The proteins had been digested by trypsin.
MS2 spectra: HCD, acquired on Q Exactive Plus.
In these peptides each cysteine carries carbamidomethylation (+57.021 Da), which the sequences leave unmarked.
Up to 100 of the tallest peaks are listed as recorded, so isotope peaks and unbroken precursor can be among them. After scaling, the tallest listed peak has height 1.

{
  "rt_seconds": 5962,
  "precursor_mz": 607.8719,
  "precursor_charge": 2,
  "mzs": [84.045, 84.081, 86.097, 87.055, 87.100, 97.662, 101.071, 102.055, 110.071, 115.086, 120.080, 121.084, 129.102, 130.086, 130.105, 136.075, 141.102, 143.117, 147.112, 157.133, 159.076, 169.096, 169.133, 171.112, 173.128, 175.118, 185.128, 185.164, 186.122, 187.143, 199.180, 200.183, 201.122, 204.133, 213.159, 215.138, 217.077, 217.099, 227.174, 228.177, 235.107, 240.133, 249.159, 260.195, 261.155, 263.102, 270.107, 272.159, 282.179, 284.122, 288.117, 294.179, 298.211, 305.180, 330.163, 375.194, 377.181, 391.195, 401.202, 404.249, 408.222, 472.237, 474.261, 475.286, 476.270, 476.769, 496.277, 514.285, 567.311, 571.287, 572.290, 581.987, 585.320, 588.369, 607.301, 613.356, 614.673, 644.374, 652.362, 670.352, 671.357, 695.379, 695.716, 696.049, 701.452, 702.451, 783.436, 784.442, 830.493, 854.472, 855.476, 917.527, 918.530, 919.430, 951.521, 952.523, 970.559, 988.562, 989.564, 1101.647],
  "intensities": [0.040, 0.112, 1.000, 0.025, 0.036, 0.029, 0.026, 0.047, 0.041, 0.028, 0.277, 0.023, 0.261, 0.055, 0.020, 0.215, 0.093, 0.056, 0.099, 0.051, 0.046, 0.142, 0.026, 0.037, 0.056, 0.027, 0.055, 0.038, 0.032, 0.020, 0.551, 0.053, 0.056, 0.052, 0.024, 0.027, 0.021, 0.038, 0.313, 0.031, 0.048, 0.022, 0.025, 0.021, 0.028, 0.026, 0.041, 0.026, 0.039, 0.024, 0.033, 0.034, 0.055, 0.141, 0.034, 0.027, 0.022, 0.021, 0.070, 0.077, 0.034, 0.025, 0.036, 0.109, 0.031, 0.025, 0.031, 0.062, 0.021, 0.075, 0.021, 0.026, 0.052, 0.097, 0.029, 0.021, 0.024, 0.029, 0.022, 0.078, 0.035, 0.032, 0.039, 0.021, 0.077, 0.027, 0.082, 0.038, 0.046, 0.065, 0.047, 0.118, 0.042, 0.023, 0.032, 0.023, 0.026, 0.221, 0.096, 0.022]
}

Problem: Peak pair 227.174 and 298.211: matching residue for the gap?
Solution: The gap equals 71.037 and corresponds to alanine (A), which has a residue mass of 71.037.

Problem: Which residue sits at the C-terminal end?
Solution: That is lysine (K).

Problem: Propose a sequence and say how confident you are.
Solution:
#1 LLASEIIAVTGK (prob. 99%)

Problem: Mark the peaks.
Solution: 84.045: imm. E-18, 84.081: imm. K-17, 86.097: imm. L/I, 87.100: imm. L/I iso1, 102.055: imm. E, 129.102: y1-18, 130.086: y1-17, 130.105: y1-18 iso1, 143.117: int. AV-28, 147.112: y1, 157.133: int. LA-28, 159.076: int. AS, 171.112: int. AV, 173.128: int. VT-28, 185.128: int. LA, 186.122: y2-18, 199.180: a2, 200.183: a2 iso1, 201.122: int. VT, 204.133: y2, 227.174: b2, 228.177: b2 iso1, 270.107: int. ASE-18, 272.159: int. LAS, 288.117: int. ASE, 298.211: b3, 305.180: y3, 330.163: int. SEI, 401.202: int. LASE, 404.249: y4, 475.286: y5, 496.277: b5-18, 514.285: b5, 588.369: y6, 701.452: y7, 702.451: y7 iso1, 830.493: y8, 917.527: y9, 918.530: y9 iso1, 970.559: y10-18, 988.562: y10, 989.564: y10 iso1, 1101.647: y11

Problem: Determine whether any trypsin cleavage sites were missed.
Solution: Missed sites: 0.

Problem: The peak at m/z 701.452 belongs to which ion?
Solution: m/z 701.452 is labelled y7, which refers to the last 7 residues (IIAVTGK), charge 1+.

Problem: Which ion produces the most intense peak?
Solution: m/z 86.097, ion imm. L/I, the immonium ion of leucine or isoleucine.

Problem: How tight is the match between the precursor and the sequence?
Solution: +0.9 ppm, based on a calculated m/z of 607.8714.